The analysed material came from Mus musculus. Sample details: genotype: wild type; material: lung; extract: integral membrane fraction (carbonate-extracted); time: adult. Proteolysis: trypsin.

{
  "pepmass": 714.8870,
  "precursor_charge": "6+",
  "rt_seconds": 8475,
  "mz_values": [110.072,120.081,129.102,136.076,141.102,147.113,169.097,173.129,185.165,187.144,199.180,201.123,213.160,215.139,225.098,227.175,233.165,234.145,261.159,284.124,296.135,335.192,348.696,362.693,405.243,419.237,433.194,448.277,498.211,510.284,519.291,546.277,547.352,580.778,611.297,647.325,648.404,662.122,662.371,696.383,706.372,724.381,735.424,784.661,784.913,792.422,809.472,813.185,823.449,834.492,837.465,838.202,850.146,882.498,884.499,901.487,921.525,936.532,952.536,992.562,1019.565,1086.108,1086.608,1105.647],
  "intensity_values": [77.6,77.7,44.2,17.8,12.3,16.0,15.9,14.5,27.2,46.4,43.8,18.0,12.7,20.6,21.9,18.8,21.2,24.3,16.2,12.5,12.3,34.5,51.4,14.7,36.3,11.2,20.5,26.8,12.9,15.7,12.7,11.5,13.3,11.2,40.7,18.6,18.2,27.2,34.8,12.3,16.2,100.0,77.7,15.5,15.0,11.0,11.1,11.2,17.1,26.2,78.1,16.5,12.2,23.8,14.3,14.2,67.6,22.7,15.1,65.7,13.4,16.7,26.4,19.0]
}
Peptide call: LLSHC(+57.02)LLVTLASHHPADFTPAVHASLDKFLASVSTVLTSK (0.50); alternatively LLSHC(+57.02)LLVTLASHHPADFTPAVHASLDKFIASVSTVLTSK (0.50)
Measured neutral mass: 4283.278 Da
Marked peaks for the leading candidate: 147.113 [y1]; 234.145 [y2]; 335.192 [y3]; 448.277 [y4]; 735.424 [y7]; 834.492 [y8]; 921.525 [y9]; 992.562 [y10]; 1105.647 [y11]; 952.536 [y18++]; 1086.108 [y21++]; 901.487 [y26+++]; 227.175 [b2]; 611.297 [b5]; 724.381 [b6]; 362.693 [b6++]; 837.465 [b7]; 419.237 [b7++]; 936.532 [b8]; 519.291 [b9++]; 129.102 [y1-H2O]; 706.372 [b6-H2O]; 1019.565 [b9-H2O]; 510.284 [b9-H2O++]; 199.180 [a2]; 696.383 [a6]; 809.472 [a7]; 141.102 [PA-CO internal]; 169.097 [PA internal]; 173.129 [LS-CO internal]; 185.165 [LV-CO internal]; 187.144 [TL-CO internal]; 201.123 [LS internal]; 213.160 [LV internal]; 215.139 [TL internal]; 225.098 [SH internal]; 233.165 [FL-CO internal]; 261.159 [FL internal]; 284.124 [PAD internal]; 296.135 [ASH internal]; 433.194 [ASHH internal]; 498.211 [LSHC(+57.02) internal]; 110.072 [immonium H]; 120.081 [immonium F]; 1086.608 [y21++ M+1]